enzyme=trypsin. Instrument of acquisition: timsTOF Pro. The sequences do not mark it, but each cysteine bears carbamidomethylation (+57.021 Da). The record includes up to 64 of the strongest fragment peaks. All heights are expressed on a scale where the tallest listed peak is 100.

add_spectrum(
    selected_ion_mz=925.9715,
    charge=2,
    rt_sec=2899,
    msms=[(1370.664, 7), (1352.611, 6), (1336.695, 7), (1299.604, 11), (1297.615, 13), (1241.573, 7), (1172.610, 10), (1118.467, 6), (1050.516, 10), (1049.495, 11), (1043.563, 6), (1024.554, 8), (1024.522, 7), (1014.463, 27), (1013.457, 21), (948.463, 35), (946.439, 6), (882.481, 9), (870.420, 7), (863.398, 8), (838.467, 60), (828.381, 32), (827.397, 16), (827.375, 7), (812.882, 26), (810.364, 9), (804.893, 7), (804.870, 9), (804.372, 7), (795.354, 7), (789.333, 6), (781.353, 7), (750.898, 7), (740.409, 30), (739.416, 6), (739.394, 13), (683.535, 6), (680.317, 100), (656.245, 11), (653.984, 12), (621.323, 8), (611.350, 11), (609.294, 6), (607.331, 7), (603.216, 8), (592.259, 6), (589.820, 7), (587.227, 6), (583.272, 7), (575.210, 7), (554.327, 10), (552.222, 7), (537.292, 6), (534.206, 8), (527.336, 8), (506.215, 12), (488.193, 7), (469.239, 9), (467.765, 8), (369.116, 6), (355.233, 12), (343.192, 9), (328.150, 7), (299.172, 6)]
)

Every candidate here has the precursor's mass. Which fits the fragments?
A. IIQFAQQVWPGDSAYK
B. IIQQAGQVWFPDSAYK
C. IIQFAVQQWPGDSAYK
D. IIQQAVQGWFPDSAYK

Choice B (IIQQAGQVWFPDSAYK). b and y ions that find a matching peak: 3 for A, 12 for B, 3 for C and 10 for D.

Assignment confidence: confident, 99%
Identified fragments:
- 583.27: y5
- 680.32: y6 +P
- 827.40: y7 +F
- 1013.46: y8 +W
- 1297.62: y11 +GQV
- 812.88: y14 2+ +QQA
- 355.23: b3 +IIQ
- 554.33: b5 +QA
- 611.35: b6 +G
- 739.42: b7 +Q
- 838.47: b8 +V
- 1024.55: b9 +W
- 810.36: y7-NH3
- 804.37: y14-NH3 2+
- 804.87: y14-NH3 2+ isotope